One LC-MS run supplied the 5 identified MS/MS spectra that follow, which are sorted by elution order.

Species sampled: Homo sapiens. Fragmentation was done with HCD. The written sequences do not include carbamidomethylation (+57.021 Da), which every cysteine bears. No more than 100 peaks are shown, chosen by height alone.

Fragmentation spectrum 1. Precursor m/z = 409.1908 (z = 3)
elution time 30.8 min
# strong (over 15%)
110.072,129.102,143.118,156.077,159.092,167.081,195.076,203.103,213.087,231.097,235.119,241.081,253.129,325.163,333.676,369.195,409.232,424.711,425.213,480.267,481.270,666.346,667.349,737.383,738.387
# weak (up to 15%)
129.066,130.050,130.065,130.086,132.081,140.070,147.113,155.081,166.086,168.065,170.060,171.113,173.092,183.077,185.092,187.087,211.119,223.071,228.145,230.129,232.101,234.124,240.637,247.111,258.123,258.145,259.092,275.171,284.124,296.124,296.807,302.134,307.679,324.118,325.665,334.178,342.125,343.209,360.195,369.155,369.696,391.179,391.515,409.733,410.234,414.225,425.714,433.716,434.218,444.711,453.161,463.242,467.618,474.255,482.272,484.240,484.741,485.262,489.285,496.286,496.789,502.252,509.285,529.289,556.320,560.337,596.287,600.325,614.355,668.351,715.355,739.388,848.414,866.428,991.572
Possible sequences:
1) EETEAWARPH - 99%
Protein: Polyamine deacetylase HDAC10 (HDAC10, Q969S8)
Peaks accounted for: 156.077 -> y1; 253.129 -> y2; 480.267 -> y4; 240.637 -> y4++; 666.346 -> y5; 333.676 -> y5++; 737.383 -> y6; 369.195 -> y6++; 866.428 -> y7; 433.716 -> y7++; 484.240 -> y8++; 259.092 -> b2; 235.119 -> y2-H2O; 463.242 -> y4-NH3; 325.163 -> y5-NH3++; 848.414 -> y7-H2O; 424.711 -> y7-H2O++; 241.081 -> b2-H2O; 342.125 -> b3-H2O; 231.097 -> a2; 228.145 -> AR internal; 230.129 -> AW-CO internal; 258.123 -> AW internal; 284.124 -> TEA-H2O internal; 302.134 -> TEA internal; 414.225 -> WAR internal; 485.262 -> AWAR internal; 110.072 -> imm H; 159.092 -> imm W; 232.101 -> a2 iso1; 325.665 -> y5-NH3++ iso1; 334.178 -> y5++ iso1; 369.696 -> y6++ iso1; 425.213 -> y7-H2O++ iso1; 425.714 -> y7-H2O++ iso2; 434.218 -> y7++ iso1; 481.270 -> y4 iso1; 482.272 -> y4 iso2; 484.741 -> y8++ iso1; 667.349 -> y5 iso1; 668.351 -> y5 iso2; 738.387 -> y6 iso1; 739.388 -> y6 iso2

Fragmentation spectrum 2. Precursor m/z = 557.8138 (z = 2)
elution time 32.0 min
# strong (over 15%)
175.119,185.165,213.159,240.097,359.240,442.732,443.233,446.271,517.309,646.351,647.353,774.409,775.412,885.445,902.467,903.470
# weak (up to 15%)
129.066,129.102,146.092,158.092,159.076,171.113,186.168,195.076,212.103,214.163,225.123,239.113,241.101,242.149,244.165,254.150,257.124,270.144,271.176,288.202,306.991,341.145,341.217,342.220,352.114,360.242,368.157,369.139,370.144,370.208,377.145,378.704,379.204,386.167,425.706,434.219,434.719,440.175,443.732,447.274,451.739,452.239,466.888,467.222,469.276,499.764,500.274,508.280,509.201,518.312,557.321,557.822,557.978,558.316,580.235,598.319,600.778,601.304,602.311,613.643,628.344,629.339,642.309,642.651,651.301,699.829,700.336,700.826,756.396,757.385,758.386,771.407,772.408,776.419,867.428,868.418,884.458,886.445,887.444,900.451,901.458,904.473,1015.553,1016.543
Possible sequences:
1) VIQQEASALR - 99%
Protein: Polyamine deacetylase HDAC10 (HDAC10, Q969S8)
Peaks accounted for: 175.119 -> y1; 288.202 -> y2; 359.240 -> y3; 446.271 -> y4; 517.309 -> y5; 646.351 -> y6; 774.409 -> y7; 902.467 -> y8; 451.739 -> y8++; 1015.553 -> y9; 508.280 -> y9++; 213.159 -> b2; 341.217 -> b3; 469.276 -> b4; 598.319 -> b5; 158.092 -> y1-NH3; 271.176 -> y2-NH3; 628.344 -> y6-H2O; 757.385 -> y7-NH3; 378.704 -> y7-H2O++; 884.458 -> y8-H2O; 885.445 -> y8-NH3; 442.732 -> y8-H2O++; 499.764 -> y9-NH3++; 185.165 -> a2; 159.076 -> AS internal; 242.149 -> IQ internal; 257.124 -> QQ internal; 368.157 -> QQE-H2O internal; 370.208 -> IQQ internal; 386.167 -> QQE internal; 186.168 -> a2 iso1; 214.163 -> b2 iso1; 342.220 -> b3 iso1; 360.242 -> y3 iso1; 379.204 -> y7-H2O++ iso1; 443.233 -> y8-H2O++ iso1; 443.732 -> y8-H2O++ iso2; 447.274 -> y4 iso1; 452.239 -> y8++ iso1; 518.312 -> y5 iso1; 647.353 -> y6 iso1; 758.386 -> y7-NH3 iso1; 775.412 -> y7 iso1; 776.419 -> y7 iso2; 886.445 -> y8-NH3 iso1; 887.444 -> y8-NH3 iso2; 903.470 -> y8 iso1; 904.473 -> y8 iso2

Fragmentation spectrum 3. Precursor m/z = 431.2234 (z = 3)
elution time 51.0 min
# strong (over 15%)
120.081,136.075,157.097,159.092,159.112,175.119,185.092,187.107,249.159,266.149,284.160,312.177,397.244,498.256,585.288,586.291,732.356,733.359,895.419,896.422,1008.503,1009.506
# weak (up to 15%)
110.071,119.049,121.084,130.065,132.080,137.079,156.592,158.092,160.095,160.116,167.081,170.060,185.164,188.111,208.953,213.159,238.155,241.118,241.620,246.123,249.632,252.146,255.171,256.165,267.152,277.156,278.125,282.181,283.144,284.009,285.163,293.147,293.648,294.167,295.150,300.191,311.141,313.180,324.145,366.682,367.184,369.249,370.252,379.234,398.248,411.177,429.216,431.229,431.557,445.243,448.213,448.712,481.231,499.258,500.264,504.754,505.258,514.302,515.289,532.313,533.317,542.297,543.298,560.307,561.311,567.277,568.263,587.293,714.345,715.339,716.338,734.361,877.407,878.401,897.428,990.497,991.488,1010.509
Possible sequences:
1) PSVLYFSWHR - 99%
Protein: Polyamine deacetylase HDAC10 (HDAC10, Q969S8)
Peaks accounted for: 175.119 -> y1; 312.177 -> y2; 156.592 -> y2++; 498.256 -> y3; 249.632 -> y3++; 585.288 -> y4; 293.147 -> y4++; 732.356 -> y5; 366.682 -> y5++; 895.419 -> y6; 448.213 -> y6++; 1008.503 -> y7; 504.754 -> y7++; 185.092 -> b2; 284.160 -> b3; 397.244 -> b4; 560.307 -> b5; 158.092 -> y1-NH3; 294.167 -> y2-H2O; 295.150 -> y2-NH3; 481.231 -> y3-NH3; 241.118 -> y3-NH3++; 567.277 -> y4-H2O; 568.263 -> y4-NH3; 714.345 -> y5-H2O; 877.407 -> y6-H2O; 878.401 -> y6-NH3; 990.497 -> y7-H2O; 167.081 -> b2-H2O; 266.149 -> b3-H2O; 379.234 -> b4-H2O; 542.297 -> b5-H2O; 157.097 -> a2; 256.165 -> a3; 369.249 -> a4; 532.313 -> a5; 159.112 -> SV-CO internal; 185.164 -> VL-CO internal; 187.107 -> SV internal; 213.159 -> VL internal; 249.159 -> LY-CO internal; 277.156 -> LY internal; 282.181 -> SVL-H2O internal; 283.144 -> YF-CO internal; 300.191 -> SVL internal; 311.141 -> YF internal; 324.145 -> WH internal; 411.177 -> SWH internal; 110.071 -> imm H; 120.081 -> imm F; 136.075 -> imm Y; 159.092 -> imm W; 121.084 -> imm F iso1; 137.079 -> imm Y iso1; 160.095 -> imm W iso1; 160.116 -> SV-CO internal iso1; 188.111 -> SV internal iso1; 241.620 -> y3-NH3++ iso1; 267.152 -> b3-H2O iso1; 285.163 -> b3 iso1; 293.648 -> y4++ iso1; 313.180 -> y2 iso1; 367.184 -> y5++ iso1; 370.252 -> a4 iso1; 398.248 -> b4 iso1; 448.712 -> y6++ iso1; 499.258 -> y3 iso1; 500.264 -> y3 iso2; 505.258 -> y7++ iso1; 533.317 -> a5 iso1; 543.298 -> b5-H2O iso1; 561.311 -> b5 iso1; 586.291 -> y4 iso1; 587.293 -> y4 iso2; 733.359 -> y5 iso1; 734.361 -> y5 iso2; 896.422 -> y6 iso1; 897.428 -> y6 iso2; 1009.506 -> y7 iso1; 1010.509 -> y7 iso2

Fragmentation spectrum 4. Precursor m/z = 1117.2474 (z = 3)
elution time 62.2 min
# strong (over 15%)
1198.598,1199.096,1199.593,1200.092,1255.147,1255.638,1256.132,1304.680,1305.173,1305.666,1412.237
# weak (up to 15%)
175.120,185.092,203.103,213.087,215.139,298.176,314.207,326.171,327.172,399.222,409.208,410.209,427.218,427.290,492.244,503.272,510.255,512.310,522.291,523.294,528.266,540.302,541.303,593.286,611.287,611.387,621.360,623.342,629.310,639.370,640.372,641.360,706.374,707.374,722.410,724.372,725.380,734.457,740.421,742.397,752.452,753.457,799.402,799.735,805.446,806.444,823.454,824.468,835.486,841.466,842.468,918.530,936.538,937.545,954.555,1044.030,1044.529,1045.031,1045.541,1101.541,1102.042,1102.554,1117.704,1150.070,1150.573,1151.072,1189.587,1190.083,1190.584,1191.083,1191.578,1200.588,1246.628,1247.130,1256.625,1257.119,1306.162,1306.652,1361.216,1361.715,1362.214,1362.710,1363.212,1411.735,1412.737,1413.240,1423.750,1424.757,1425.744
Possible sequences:
1) TTPDITLVLPPDVIQQEASALREETEAWAR - 90%
Protein: Polyamine deacetylase HDAC10 (HDAC10, Q969S8)
Peaks accounted for: 175.120 -> y1; 503.272 -> y4; 1044.030 -> y18++; 1101.541 -> y19++; 1150.070 -> y20++; 1198.598 -> y21++; 1255.147 -> y22++; 1304.680 -> y23++; 1361.216 -> y24++; 1411.735 -> y25++; 203.103 -> b2; 528.266 -> b5; 629.310 -> b6; 742.397 -> b7; 841.466 -> b8; 954.555 -> b9; 1189.587 -> y21-H2O++; 1190.083 -> y21-NH3++; 1246.628 -> y22-NH3++; 185.092 -> b2-H2O; 510.255 -> b5-H2O; 823.454 -> b8-H2O; 936.538 -> b9-H2O; 213.087 -> PD internal; 215.139 -> IT internal; 314.207 -> TLV internal; 326.171 -> PDI internal; 409.208 -> PPDV internal; 427.218 -> TPDI internal; 427.290 -> ITLV internal; 522.291 -> PPDVI internal; 540.302 -> PDITL internal; 639.370 -> PDITLV internal; 327.172 -> PDI internal iso1; 410.209 -> PPDV internal iso1; 523.294 -> PPDVI internal iso1; 541.303 -> PDITL internal iso1; 640.372 -> PDITLV internal iso1; 842.468 -> b8 iso1; 937.545 -> b9-H2O iso1; 1044.529 -> y18++ iso1; 1045.031 -> y18++ iso2; 1045.541 -> y18++ iso3; 1102.042 -> y19++ iso1; 1150.573 -> y20++ iso1; 1151.072 -> y20++ iso2; 1190.584 -> y21-NH3++ iso1; 1191.083 -> y21-NH3++ iso2; 1191.578 -> y21-NH3++ iso3; 1199.096 -> y21++ iso1; 1199.593 -> y21++ iso2; 1200.092 -> y21++ iso3; 1247.130 -> y22-NH3++ iso1; 1255.638 -> y22++ iso1; 1256.132 -> y22++ iso2; 1256.625 -> y22++ iso3; 1305.173 -> y23++ iso1; 1305.666 -> y23++ iso2; 1306.162 -> y23++ iso3; 1361.715 -> y24++ iso1; 1362.214 -> y24++ iso2; 1362.710 -> y24++ iso3; 1412.237 -> y25++ iso1; 1412.737 -> y25++ iso2; 1413.240 -> y25++ iso3

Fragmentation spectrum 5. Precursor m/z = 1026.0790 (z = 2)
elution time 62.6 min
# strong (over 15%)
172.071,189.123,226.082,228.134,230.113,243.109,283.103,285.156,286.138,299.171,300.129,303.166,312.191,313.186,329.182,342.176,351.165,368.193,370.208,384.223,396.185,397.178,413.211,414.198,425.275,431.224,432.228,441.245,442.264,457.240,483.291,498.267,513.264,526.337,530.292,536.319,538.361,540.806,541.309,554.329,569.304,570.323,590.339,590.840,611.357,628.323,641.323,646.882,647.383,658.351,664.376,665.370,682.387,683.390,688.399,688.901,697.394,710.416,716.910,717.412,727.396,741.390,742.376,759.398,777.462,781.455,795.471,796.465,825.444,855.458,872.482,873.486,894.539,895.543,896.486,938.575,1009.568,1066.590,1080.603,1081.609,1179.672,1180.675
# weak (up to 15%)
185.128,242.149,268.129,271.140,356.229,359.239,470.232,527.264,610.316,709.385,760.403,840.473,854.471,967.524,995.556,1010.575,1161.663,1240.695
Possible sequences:
1) LAAGAGLQLVDAVLTGAVQNGL - 99%
Protein: Polyamine deacetylase HDAC10 (HDAC10, Q969S8)
Peaks accounted for: 189.123 -> y2; 303.166 -> y3; 431.224 -> y4; 530.292 -> y5; 658.351 -> y7; 759.398 -> y8; 872.482 -> y9; 185.128 -> b2; 313.186 -> b4; 384.223 -> b5; 441.245 -> b6; 554.329 -> b7; 682.387 -> b8; 795.471 -> b9; 894.539 -> b10; 1009.568 -> b11; 1080.603 -> b12; 1179.672 -> b13; 285.156 -> y3-H2O; 286.138 -> y3-NH3; 413.211 -> y4-H2O; 414.198 -> y4-NH3; 513.264 -> y5-NH3; 641.323 -> y7-NH3; 741.390 -> y8-H2O; 742.376 -> y8-NH3; 854.471 -> y9-H2O; 855.458 -> y9-NH3; 536.319 -> b7-H2O; 664.376 -> b8-H2O; 777.462 -> b9-H2O; 1161.663 -> b13-H2O; 356.229 -> a5; 526.337 -> a7; 172.071 -> NG internal; 228.134 -> VQ internal; 230.113 -> TGA internal; 242.149 -> LQ internal; 243.109 -> QN internal; 271.140 -> AAGA internal; 299.171 -> GLQ internal; 300.129 -> QNG internal; 329.182 -> TGAV internal; 342.176 -> VQN internal; 370.208 -> AGLQ internal; 432.228 -> y4 iso1; 683.390 -> b8 iso1; 760.403 -> y8 iso1; 873.486 -> y9 iso1; 895.543 -> b10 iso1; 1010.575 -> b11 iso1; 1081.609 -> b12 iso1; 1180.675 -> b13 iso1